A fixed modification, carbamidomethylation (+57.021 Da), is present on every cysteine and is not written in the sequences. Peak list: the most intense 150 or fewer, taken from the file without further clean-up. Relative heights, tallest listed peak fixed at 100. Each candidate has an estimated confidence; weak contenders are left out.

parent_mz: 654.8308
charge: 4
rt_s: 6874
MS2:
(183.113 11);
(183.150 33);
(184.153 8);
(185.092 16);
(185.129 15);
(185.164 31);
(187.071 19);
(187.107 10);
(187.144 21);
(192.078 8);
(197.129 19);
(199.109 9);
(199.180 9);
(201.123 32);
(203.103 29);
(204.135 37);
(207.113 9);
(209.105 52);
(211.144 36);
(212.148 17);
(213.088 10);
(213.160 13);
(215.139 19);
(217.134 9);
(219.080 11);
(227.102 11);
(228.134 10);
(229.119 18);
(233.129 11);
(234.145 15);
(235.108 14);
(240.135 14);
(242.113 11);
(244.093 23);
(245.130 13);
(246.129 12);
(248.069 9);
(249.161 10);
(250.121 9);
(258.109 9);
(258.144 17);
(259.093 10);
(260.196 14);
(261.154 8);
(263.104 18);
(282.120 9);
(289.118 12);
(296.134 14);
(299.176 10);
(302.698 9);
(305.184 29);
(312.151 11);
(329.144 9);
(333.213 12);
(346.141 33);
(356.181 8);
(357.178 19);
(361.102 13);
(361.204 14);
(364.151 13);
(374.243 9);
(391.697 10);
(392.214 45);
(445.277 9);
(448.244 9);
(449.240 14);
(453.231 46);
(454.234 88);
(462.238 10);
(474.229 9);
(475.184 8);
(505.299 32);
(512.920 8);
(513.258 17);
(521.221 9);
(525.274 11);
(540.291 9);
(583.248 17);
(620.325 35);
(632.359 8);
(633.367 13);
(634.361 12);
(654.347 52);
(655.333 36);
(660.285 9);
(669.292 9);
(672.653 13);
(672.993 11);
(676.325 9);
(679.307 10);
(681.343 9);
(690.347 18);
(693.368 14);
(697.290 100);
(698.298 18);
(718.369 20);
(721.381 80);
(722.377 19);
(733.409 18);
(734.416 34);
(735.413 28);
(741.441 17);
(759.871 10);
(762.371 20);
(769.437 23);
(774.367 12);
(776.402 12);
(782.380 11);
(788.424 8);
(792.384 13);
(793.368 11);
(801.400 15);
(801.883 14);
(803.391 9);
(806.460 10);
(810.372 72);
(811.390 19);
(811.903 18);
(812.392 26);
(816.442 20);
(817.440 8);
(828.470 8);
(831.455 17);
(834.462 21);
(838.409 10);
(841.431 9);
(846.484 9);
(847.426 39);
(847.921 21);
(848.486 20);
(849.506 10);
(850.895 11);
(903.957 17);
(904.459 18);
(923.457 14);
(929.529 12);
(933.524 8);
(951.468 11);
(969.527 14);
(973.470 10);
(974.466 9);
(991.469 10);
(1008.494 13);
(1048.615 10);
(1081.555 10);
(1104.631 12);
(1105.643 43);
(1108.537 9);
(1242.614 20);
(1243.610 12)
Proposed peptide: AHSTADNILAVGSHGSTYITDISTGK (confidence 0.99)
PTMs: none; Elemental formula: C111H178N32O41; Intensity explained: 36%
Peaks accounted for:
- y2-NH3, 187.11
- y2, 204.14
- b2, 209.11
- internal-AVG, 228.13
- internal-GSH, 282.12
- b3, 296.13
- y3, 305.18
- y4, 392.21
- b9-H2O++, 453.23
- b9++, 462.24
- y5, 505.30
- b6, 583.25
- y6, 620.33
- a7, 669.29
- y13-H2O++, 681.34
- y13++, 690.35
- b7, 697.29
- b7 13C, 698.30
- y7, 721.38
- b16++, 759.87
- y15++, 762.37
- a8, 782.38
- b17-H2O++, 801.40
- b17-NH3++, 801.88
- y24+++, 803.39
- b8, 810.37
- y16++, 811.90
- y8-H2O, 816.44
- y8-H2O 13C, 817.44
- y8, 834.46
- y17-H2O++, 838.41
- y17++, 847.43
- y17++ 13C, 847.92
- y18++, 903.96
- y18++ 13C, 904.46
- b9, 923.46
- y10-NH3, 1081.56
- y12, 1242.61
- y12 13C, 1243.61
Likely also present: TTGSLLTAIDVSK [z=2] - b2 203.10, y2 234.15, y3 333.21, y4 448.24, y6 632.36, y7 733.41

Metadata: Species listed for the study: Caenorhabditis elegans and Homo sapiens. The digest was prepared with trypsin. Spectra from Q Exactive HF, fragmentation method HCD.